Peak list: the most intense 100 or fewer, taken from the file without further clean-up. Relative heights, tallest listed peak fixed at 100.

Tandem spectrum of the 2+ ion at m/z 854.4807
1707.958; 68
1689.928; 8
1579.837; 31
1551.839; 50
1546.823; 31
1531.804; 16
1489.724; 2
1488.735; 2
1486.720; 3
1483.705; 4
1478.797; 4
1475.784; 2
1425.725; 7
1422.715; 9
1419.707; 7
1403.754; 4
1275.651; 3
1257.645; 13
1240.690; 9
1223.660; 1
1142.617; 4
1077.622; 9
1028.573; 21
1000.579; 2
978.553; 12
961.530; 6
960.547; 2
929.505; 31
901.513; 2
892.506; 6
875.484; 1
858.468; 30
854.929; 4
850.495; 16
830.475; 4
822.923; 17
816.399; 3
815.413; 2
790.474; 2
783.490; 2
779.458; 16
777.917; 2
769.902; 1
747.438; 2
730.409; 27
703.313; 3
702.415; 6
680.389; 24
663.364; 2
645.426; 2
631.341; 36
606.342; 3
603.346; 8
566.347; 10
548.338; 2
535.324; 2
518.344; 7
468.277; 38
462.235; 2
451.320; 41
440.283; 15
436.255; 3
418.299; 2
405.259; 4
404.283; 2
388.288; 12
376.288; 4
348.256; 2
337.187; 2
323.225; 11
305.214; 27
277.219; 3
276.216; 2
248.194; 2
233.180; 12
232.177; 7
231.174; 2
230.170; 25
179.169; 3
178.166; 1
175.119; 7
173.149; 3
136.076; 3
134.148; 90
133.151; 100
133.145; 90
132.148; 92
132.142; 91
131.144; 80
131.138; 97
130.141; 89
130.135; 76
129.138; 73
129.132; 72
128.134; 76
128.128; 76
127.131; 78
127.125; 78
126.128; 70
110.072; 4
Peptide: [TMTpro]-YYVQAVNDK[TMTpro]
Confidence: 0.99
Also possible: none close
Matched intensity: 84% | Backbone bonds with an ion: 8 of 8 | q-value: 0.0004 | Species: Python bivittatus | Measured neutral mass: 1706.947 Da
Peak assignments:
126.128 → reporter
127.125 → reporter
127.131 → reporter
128.128 → reporter
128.134 → reporter
129.132 → reporter
129.138 → reporter
130.135 → reporter
130.141 → reporter
131.138 → reporter
131.144 → reporter
132.142 → reporter
132.148 → reporter
133.145 → reporter
133.151 → reporter
134.148 → reporter
136.076 → Y immonium
305.214 → intact tag
440.283 → a1
451.320 → y1
462.235 → int(YVQA)
468.277 → b1
548.338 → y2-H2O
566.347 → y2
603.346 → a2
631.341 → b2
663.364 → y3-NH3
680.389 → y3
702.415 → a3
730.409 → b3
779.458 → y4
830.475 → a4
850.495 → y5
858.468 → b4
901.513 → a5
929.505 → b5
960.547 → y6-H2O
961.530 → y6-NH3
978.553 → y6
1000.579 → a6
1028.573 → b6
1077.622 → y7
1142.617 → b7
1223.660 → y8-NH3
1240.690 → y8
1257.645 → b8
1707.958 → prec

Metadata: The origin of the sample is Python bivittatus. Sample conditions: material: heart ventricle tissue; mixed: pooled feeding timepoints (TMT multiplex). The proteins had been digested by trypsin. The instrument was Q Exactive HF-X. Where isotope peaks gave a fragment's charge, it was converted to its singly charged m/z.